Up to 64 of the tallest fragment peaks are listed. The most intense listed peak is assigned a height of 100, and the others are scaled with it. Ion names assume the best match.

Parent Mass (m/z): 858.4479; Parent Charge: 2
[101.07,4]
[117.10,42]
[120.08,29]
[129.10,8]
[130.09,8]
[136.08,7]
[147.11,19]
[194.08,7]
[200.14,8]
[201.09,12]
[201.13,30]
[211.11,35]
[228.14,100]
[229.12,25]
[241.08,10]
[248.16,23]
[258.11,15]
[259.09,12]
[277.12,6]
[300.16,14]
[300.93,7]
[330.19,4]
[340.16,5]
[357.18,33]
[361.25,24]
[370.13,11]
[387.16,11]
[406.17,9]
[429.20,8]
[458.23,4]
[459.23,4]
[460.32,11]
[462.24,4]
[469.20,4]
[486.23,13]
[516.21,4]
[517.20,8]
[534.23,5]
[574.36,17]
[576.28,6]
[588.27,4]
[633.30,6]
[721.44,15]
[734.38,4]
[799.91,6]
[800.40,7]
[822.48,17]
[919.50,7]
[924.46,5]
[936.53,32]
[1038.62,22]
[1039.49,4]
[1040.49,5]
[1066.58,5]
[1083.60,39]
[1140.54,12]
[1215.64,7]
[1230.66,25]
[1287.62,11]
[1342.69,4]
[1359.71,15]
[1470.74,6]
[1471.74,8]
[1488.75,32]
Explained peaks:
* 101.07 = Imm-Q
* 120.08 = Imm-F
* 129.10 = y1-H2O+
* 130.09 = y1-NH3+
* 147.11 = y1+
* 200.14 = a2+
* 211.11 = b2-NH3+
* 228.14 = b2+
* 241.08 = internal EE-H2O
* 248.16 = y2+
* 258.11 = internal QE
* 259.09 = internal EE
* 277.12 = internal EF
* 340.16 = b3-NH3+
* 357.18 = b3+
* 361.25 = y3+
* 387.16 = internal QEE
* 406.17 = internal EEF
* 458.23 = a4+
* 460.32 = y4+
* 462.24 = internal TFNV
* 469.20 = b4-NH3+
* 486.23 = b4+
* 534.23 = internal QEEF
* 574.36 = y5+
* 633.30 = b5+
* 721.44 = y6+
* 799.91 = y13-H2O++
* 800.40 = y13-NH3++
* 822.48 = y7+
* 919.50 = y8-NH3+
* 936.53 = y8+
* 1066.58 = y9-NH3+
* 1083.60 = y9+
* 1230.66 = y10+
* 1342.69 = y11-NH3+
* 1359.71 = y11+
* 1470.74 = y12-H2O+
* 1471.74 = y12-H2O+ M+1
* 1488.75 = y12+
Peptide call: VQEEFFNTFNVLTK
Match probability: 99%
Molecular formula: C80H118N18O24 | Precursor mass error: +14.3 ppm | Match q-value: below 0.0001 | Order taken from the database: V1-Q2

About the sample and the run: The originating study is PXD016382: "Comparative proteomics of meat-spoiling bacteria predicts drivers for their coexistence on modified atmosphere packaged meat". Sample conditions: material: bacterial cells; medium: meat simulation medium; time: exponential growth phase. Digestion protease: trypsin. How were the spectra acquired? On Q Exactive HF-X, using HCD.